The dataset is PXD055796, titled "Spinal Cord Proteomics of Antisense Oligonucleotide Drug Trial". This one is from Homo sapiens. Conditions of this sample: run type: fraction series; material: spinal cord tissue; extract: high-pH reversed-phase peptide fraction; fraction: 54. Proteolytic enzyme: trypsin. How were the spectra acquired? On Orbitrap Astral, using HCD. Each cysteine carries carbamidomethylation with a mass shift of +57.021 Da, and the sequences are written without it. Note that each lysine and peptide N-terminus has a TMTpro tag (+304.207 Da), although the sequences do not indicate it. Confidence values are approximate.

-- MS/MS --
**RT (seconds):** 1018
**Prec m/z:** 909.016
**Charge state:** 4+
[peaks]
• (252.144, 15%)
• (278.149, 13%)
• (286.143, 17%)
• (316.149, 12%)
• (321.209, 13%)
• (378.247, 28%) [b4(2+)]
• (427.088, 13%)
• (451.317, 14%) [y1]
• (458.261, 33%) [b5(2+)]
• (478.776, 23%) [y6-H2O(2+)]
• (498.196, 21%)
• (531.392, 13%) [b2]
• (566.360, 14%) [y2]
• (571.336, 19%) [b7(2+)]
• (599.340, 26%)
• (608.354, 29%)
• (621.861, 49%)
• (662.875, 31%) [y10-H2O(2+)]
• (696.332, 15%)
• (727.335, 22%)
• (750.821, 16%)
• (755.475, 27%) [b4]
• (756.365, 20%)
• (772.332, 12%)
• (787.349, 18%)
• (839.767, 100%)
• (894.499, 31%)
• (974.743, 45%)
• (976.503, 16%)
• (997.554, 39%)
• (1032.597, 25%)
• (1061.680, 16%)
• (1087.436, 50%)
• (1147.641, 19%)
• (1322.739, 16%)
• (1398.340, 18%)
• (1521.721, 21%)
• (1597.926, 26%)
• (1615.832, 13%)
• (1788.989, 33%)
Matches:
- LLSHCLLVTLAAHLPAEFTPAVHASLDK [0.60]
Precursor neutral mass: 3632.035 Da